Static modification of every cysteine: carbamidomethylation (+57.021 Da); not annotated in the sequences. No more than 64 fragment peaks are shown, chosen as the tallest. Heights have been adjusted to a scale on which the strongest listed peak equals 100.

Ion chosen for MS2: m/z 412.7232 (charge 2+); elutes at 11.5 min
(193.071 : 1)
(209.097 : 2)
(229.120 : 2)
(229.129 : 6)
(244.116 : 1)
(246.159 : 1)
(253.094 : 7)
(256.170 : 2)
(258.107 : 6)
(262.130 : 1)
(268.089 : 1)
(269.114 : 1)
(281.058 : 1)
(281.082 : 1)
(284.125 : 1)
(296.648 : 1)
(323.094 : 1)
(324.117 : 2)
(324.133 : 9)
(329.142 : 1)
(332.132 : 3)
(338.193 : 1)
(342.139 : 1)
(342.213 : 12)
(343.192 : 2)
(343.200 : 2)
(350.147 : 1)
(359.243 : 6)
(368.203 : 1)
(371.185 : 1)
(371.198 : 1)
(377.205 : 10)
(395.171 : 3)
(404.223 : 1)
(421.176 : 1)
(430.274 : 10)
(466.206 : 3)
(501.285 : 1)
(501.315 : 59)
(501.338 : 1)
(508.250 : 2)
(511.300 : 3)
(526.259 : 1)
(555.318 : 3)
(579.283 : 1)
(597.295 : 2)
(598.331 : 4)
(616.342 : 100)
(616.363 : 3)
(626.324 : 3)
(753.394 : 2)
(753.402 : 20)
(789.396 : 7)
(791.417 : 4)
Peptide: AHDAALAR
Certainty: 99%
Next best: none
Modified residues: none
Explained intensity: 79%
Bonds covered: 6 of 7
Species: Caulobacter vibrioides
Precursor neutral mass: 823.432 Da
Order taken from the database: A7-R8
Peak annotations:
y2-NH3 229.129
y2 246.159
internal HD 253.094
internal DAA 258.107
b3 324.133
y3-NH3 342.213
y3 359.243
y7-H2O++ 368.203
y7++ 377.205
b4 395.171
y4 430.274
b5 466.206
y5 501.315
b6 579.283
y6-H2O 598.331
y6 616.342
y7 753.402

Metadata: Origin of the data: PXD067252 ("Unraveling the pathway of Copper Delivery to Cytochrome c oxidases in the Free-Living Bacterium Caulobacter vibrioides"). Organism(s): Caulobacter vibrioides NA1000. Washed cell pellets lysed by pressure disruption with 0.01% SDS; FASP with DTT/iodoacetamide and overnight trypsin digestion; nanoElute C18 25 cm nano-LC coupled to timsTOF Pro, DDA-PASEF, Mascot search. Recorded for this sample: strain: NA1000; material: whole cells. The proteins were cleaved with trypsin. MS used: timsTOF Pro.